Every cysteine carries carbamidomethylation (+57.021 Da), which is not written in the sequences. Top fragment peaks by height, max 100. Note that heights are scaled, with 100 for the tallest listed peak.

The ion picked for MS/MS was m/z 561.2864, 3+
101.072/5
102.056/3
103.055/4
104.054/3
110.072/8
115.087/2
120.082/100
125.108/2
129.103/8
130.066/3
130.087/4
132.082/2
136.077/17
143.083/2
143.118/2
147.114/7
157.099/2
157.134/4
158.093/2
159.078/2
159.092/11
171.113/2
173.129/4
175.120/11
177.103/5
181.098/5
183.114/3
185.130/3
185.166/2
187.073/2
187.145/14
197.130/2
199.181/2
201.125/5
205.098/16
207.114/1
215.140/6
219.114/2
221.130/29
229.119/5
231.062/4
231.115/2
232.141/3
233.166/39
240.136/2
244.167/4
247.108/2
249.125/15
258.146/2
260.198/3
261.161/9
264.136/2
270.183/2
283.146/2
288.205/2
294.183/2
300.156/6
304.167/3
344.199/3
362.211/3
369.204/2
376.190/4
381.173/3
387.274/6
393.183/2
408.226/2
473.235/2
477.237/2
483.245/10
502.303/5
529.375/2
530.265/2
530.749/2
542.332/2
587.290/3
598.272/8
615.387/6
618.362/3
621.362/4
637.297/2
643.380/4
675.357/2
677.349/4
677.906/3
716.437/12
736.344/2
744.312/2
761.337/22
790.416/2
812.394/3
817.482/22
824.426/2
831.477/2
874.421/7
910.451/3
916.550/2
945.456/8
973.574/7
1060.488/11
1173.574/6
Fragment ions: 120.08 [imm. F] | 233.17 [a2] | 221.13 [int. TF-CO] | 761.34 [y6] | 136.08 [imm. Y] | 249.13 [int. TF] | 187.15 [int. IT-CO] | 175.12 [y1] | 1060.49 [y9] | 483.25 [y4] | 261.16 [b2] | 945.46 [y8] | 110.07 [imm. H] | 598.27 [y5] | 874.42 [y7] | 215.14 [int. IT] | 1173.57 [y10] | 300.16 [int. LDA] | 201.13 [int. LD-CO] | 229.12 [int. LD] | 157.13 [int. AI-CO] | 376.19 [int. FLD] | 232.14 [y2] | 344.20 [b3-H2O] | 587.29 [y10^2+] | 362.21 [b3] | 381.17 [y6^2+] | 185.13 [int. AI] | 530.75 [y9^2+] | 197.13 [int. IT-H2O] | 158.09 [y1-NH3] | 369.20 [y3] | 473.24 [y8^2+] | 744.31 [y6-NH3] | 231.12 [int. TF-H2O] | 159.08 [int. DA-CO] | 477.24 [int. TFLD] | 790.42 [b7-H2O] | 187.07 [int. DA]
Peptide call: FITFLDAIYDNHGR 0.99
Mods: none
Chemical formula: C78H112N20O22
Calculated monoisotopic mass: 1680.8260 Da
Error: +6.7 ppm
Intensity explained: 62%
Bonds covered: 12 of 13
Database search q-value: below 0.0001
Taxon: Candida albicans
Neutral mass: 1680.837 Da
Order taken from the database: F1-I2

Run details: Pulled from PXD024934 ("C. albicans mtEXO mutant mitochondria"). The sample under study is from Candida albicans. Recorded for this sample: material: isolated mitochondria; extract: FASP trypsin digest. Cleavage enzyme: trypsin. MS/MS on LTQ Orbitrap Elite, fragmentation by HCD.